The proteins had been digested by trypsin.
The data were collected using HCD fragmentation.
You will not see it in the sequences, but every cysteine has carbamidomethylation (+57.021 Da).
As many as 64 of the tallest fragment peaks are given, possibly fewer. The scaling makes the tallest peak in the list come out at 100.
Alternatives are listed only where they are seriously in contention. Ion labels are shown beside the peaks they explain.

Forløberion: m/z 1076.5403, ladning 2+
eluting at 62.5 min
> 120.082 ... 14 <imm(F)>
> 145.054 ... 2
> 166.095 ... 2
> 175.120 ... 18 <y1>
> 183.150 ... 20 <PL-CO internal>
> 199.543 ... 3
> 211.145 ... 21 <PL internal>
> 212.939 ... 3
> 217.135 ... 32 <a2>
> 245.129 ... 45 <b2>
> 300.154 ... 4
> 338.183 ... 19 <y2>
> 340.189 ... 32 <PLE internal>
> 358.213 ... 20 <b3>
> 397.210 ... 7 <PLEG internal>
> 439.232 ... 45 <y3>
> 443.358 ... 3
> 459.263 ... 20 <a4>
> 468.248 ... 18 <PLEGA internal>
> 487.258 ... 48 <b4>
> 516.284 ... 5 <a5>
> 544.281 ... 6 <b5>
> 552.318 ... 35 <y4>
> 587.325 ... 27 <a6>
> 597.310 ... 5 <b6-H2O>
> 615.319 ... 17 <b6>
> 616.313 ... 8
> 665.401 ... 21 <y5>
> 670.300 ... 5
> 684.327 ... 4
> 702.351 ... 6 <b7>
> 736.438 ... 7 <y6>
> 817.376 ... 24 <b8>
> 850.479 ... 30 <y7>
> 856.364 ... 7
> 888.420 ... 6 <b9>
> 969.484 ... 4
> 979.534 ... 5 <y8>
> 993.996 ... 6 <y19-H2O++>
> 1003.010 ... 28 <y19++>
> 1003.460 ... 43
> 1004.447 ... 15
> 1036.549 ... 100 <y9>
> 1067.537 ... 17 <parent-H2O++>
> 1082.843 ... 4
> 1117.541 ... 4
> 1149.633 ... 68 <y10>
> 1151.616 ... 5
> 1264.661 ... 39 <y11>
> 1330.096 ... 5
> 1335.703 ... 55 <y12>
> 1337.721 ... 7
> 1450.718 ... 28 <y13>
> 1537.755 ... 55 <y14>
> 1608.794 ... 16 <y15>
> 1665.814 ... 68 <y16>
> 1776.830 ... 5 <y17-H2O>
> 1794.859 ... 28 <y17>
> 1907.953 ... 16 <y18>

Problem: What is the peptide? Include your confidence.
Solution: {"FPLEGASDADIGENALLTYR": "firm"}

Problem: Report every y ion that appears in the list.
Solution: y1, y2, y3, y4, y5, y6, y7, y8, y9, y10, y11, y12, y13, y14, y15, y16, y17, y18 and y19.

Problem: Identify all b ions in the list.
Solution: b2, b3, b4, b5, b6, b7, b8 and b9.

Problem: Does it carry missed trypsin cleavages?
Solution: There are none.

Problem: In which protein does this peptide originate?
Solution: Protocadherin alpha-4 (PCDHA4, Q9UN74), residues 152 to 171; the same sequence is also encoded elsewhere (other genes: 2).